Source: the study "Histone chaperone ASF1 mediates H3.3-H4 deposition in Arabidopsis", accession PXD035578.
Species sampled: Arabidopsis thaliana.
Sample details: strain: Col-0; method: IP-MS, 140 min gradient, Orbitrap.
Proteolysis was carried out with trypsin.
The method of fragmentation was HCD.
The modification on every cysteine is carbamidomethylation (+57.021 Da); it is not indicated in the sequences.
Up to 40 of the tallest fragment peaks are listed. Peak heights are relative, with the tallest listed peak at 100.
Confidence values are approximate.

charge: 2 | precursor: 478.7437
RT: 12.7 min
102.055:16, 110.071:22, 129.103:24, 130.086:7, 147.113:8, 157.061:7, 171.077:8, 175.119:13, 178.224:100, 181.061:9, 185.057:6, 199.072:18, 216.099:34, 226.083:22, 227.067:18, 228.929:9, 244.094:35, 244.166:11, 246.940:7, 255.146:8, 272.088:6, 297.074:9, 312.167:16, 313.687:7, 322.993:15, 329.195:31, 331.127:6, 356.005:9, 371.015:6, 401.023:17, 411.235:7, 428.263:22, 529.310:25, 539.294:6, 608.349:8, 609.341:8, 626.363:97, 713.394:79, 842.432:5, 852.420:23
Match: NESPTVGPR
Estimated probability: 99%
Mods: none
Chemical formula: C39H65N13O15
Monoisotopic mass: 955.4723 Da
Mass error: +0.6 ppm
Intensity explained: 58%
Bonds covered: 7 of 8
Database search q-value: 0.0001
Protein match: WD-40 repeat-containing protein MSI4 (MSI4, O22607)
Location: 277-285
Organism: Arabidopsis thaliana
Measured neutral mass: 955.473 Da
Stretches of unproven order: G7-P8
Peak annotations: 626.363 -> y(6), 713.394 -> y(7), 244.094 -> b(2), 216.099 -> a(2), 329.195 -> y(3), 529.310 -> y(5), 428.263 -> y(4), 226.083 -> b(2)-H2O, 227.067 -> b(2)-NH3, 102.055 -> imm(E), 312.167 -> y(3)-NH3, 175.119 -> y(1), 608.349 -> y(6)-H2O, 255.146 -> y(2)-NH3, 609.341 -> y(6)-NH3, 313.687 -> y(6)^2+, 411.235 -> y(4)-NH3, 331.127 -> b(3), 842.432 -> y(8)